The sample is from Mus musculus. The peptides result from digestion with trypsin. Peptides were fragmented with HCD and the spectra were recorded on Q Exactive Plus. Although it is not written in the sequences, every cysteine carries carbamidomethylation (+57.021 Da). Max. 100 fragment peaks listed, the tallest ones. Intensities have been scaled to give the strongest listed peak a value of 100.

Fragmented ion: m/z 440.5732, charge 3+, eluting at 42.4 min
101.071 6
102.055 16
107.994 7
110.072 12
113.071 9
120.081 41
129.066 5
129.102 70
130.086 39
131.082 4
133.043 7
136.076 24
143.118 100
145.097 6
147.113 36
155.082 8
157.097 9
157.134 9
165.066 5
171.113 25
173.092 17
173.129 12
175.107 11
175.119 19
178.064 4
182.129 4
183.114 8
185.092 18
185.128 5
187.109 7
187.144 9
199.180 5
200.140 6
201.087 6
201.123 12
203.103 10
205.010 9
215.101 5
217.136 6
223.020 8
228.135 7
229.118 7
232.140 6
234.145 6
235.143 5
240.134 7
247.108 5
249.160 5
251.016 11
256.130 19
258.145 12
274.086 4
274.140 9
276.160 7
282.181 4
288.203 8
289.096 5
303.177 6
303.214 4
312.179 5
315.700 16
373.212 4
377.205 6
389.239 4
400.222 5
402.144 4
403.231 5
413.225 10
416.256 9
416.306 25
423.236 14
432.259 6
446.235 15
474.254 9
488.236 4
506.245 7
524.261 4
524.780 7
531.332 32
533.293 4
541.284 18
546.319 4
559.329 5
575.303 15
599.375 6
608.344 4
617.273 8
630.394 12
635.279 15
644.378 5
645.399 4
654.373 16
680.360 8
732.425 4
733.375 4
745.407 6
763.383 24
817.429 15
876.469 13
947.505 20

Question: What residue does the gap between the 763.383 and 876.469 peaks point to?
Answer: The difference is 113.086, which corresponds to leucine or isoleucine (L/I), residue mass 113.084.

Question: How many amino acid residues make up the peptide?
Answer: 12 residues.

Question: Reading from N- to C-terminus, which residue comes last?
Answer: That is lysine (K).

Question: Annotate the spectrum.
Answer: 143.118 [a2], 129.102 [y1-H2O], 130.086 [y1-NH3], 147.113 [y1], 171.113 [b2], 763.383 [y6], 947.505 [y8], 256.130 [int. TTA-H2O], 102.055 [imm E], 575.303 [y10^2], 876.469 [y7], 258.145 [y2-H2O], 474.254 [y8^2], 274.140 [int. TTA], 617.273 [y5-H2O], 524.780 [y9^2], 506.245 [y4], 377.205 [y3], 488.236 [y4-H2O], 373.212 [b4]

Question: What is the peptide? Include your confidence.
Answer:
  AVTTALKEETEK	near certain

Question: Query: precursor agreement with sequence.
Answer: Calculated m/z: 440.5733; error: -0.2 ppm.

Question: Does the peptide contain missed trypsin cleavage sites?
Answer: 1, C-terminal to K7.

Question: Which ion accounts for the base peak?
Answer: The peak at m/z 143.118 is the ion a2, which here means the first 2 residues (AV), charge 1+, minus CO.